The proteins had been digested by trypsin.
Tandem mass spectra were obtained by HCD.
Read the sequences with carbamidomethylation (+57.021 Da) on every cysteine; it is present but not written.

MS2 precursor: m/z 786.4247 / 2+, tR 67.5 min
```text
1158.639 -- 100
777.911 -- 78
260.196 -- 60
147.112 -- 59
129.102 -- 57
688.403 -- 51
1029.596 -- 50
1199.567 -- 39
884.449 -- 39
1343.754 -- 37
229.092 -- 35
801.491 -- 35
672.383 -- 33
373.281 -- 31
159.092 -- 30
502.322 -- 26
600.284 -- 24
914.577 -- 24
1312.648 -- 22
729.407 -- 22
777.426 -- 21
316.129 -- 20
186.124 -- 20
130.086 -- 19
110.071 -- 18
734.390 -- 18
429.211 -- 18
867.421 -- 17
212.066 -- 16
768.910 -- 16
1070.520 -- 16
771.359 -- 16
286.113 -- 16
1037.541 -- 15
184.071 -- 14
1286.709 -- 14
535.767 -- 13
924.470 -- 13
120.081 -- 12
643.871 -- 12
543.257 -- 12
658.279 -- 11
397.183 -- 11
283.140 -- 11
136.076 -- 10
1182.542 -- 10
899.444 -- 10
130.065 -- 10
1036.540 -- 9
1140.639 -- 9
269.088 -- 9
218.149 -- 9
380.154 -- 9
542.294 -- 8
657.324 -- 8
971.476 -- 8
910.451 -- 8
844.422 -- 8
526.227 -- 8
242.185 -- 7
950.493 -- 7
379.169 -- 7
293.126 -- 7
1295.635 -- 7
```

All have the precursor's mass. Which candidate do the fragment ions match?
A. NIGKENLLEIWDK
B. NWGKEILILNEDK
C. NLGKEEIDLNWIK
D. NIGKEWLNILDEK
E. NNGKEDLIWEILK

It is E, NNGKEDLIWEILK. How many b and y ions match? 3 for A, 2 for B, 6 for C, 3 for D and 24 for E.

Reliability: very strong
Ions assigned: 1158.639 [y9], 777.911 [prec-NH3++], 260.196 [y2], 147.112 [y1], 129.102 [y1-H2O], 688.403 [y5], 1029.596 [y8], 1199.567 [b10], 884.449 [b8], 1343.754 [y11], 229.092 [b2], 801.491 [y6], 672.383 [y11++], 373.281 [y3], 159.092 [W immonium], 502.322 [y4], 600.284 [b10++], 914.577 [y7], 1312.648 [b11], 729.407 [y12++], 777.426 [prec-H2O++], 316.129 [int. WE], 186.124 [int. GK], 130.086 [y1-NH3], 429.211 [int. IWE], 867.421 [b8-NH3], 212.066 [b2-NH3], 1070.520 [b9], 771.359 [b7], 286.113 [b3], 535.767 [b9++], 643.871 [y10++], 543.257 [b5], 658.279 [b6], 397.183 [b4-NH3], 1182.542 [b10-NH3], 1140.639 [y9-H2O], 269.088 [b3-NH3], 542.294 [int. LIWE], 526.227 [b5-NH3], 242.185 [y2-H2O], 1295.635 [b11-NH3]